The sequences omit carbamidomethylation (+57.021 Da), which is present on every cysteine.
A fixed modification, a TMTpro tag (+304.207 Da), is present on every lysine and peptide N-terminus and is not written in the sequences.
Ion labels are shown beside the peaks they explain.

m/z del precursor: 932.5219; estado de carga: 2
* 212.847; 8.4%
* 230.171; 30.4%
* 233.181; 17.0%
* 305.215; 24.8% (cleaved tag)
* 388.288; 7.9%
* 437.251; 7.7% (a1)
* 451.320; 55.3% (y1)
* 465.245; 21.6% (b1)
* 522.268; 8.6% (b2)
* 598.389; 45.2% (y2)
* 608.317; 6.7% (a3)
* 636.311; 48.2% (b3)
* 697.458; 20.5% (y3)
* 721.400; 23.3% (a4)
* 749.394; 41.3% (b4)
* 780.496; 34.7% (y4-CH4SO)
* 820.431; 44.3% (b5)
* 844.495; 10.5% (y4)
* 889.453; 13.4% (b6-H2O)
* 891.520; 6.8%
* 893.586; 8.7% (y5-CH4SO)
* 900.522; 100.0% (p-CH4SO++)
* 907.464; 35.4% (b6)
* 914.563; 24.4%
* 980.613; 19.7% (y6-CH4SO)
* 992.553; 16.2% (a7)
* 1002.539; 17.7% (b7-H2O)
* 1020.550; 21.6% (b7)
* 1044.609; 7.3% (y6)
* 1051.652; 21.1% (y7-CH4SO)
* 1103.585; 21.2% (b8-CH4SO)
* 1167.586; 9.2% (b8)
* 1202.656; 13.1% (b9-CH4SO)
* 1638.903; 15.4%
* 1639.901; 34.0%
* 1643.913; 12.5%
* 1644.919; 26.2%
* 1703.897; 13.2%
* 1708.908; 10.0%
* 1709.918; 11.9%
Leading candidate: CGNIASIM[Oxidation]VFK (99%)
Calculated mass: 1863.0244 Da
Precursor mass error: +2.6 ppm
Bonds covered: 10 of 10
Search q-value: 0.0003
Organism: Homo sapiens
Measured neutral mass: 1863.029 Da
Order not fixed by the main ion series: none

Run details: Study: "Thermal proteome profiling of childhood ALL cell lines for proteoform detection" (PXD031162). The material is from Homo sapiens. Recorded for this sample: material: cells; health: childhood B cell precursor acute lymphoblastic leukemia; extract: soluble protein after heat treatment; fraction: 57. Peptides were produced with trypsin as the protease. For these measurements the instrument was Q Exactive HF and fragmentation was done by HCD.